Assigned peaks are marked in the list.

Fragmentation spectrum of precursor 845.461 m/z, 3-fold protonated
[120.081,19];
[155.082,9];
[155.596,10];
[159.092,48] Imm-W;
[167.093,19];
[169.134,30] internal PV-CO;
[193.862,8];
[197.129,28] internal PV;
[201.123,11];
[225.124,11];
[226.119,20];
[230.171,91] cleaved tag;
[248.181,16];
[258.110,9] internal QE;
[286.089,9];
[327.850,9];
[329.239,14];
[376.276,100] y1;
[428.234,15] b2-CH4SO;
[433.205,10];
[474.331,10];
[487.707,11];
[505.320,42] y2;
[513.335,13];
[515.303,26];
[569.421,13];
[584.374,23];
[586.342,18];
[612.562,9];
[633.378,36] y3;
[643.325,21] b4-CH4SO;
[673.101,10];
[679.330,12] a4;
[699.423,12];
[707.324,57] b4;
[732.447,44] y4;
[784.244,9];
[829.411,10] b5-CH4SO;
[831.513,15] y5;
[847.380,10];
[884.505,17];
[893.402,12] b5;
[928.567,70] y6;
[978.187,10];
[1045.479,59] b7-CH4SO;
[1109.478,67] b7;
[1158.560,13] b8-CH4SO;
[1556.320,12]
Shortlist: {"[TMT6plex]-M[Oxidation]DSQWTDLLTGIPVVQEK[TMT6plex]": "99%"}
Modifications: a TMT 6/10/11-plex tag on the N-terminus, oxidation on M1 and a TMT 6/10/11-plex tag on K18 | Theoretical neutral mass: 2533.3504 Da | Share of listed intensity explained: 68% | Cleavages seen: 9 of 17 | Protein: Nesprin-1 (Syne1, Q6ZWR6) | Observed mass: 2533.361 Da | Residues whose order the peaks leave open: M1-Q4, T6-D7, L8-I12

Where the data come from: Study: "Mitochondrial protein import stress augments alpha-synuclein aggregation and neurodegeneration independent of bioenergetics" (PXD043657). Sample: Mus musculus. Sample conditions: material: spinal cord, Triton X-100 insoluble fraction; extract: 0.5% Triton X-100 insoluble fraction. Proteolytic enzyme: trypsin. Data acquired on Orbitrap Fusion Lumos.